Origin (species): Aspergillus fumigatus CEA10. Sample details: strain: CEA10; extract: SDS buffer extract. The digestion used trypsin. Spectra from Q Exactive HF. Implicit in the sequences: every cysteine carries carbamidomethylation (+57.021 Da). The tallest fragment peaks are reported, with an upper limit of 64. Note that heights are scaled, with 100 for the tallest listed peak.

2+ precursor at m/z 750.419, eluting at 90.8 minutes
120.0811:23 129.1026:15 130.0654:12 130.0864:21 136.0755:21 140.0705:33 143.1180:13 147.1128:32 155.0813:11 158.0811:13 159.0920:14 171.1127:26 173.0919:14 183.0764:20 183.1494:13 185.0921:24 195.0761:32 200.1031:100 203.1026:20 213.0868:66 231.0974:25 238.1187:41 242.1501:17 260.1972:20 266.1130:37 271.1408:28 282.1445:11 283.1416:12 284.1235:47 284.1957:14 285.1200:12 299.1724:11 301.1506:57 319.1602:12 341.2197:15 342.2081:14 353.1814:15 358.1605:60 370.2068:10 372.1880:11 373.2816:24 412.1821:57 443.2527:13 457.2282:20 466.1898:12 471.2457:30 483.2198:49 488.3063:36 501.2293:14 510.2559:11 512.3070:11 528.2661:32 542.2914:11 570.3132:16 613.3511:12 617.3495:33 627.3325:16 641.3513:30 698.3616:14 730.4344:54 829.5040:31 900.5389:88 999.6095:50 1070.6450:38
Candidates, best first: {"ETAQAVAVLEDLIK": "high, 99%"}
Modifications: none | Chemical formula: C66H114N16O23 | Calculated mass: 1498.8243 Da | Share of listed intensity explained: 69% | Backbone bonds with an ion: 11 of 13 | Residues the ladder does not order: E1-T2, A3-Q4
Interpreted peaks: y1 147.1128, y2 260.1972, y3 373.2816, y4 488.3063, y5 617.3495, y6 730.4344, y7 829.5040, y8 900.5389, y9 999.6095, y10 1070.6450, b2 231.0974, b5 501.2293, y1-H2O 129.1026, y1-NH3 130.0864, b2-H2O 213.0868, b3-H2O 284.1235, b4-H2O 412.1821, b5-H2O 483.2198, a2 203.1026, internal-AV-CO 143.1180, internal-TA-H2O 155.0813, internal-AV 171.1127, internal-TA 173.0919, internal-AQ 200.1031, internal-AVA 242.1501, internal-AQA 271.1408, internal-TAQ-H2O 283.1416, internal-AVL 284.1957, internal-QAV 299.1724, internal-TAQ 301.1506, internal-AVAV 341.2197, internal-LED 358.1605, internal-AQAV 370.2068, internal-TAQA 372.1880, internal-VLED 457.2282, internal-LEDL 471.2457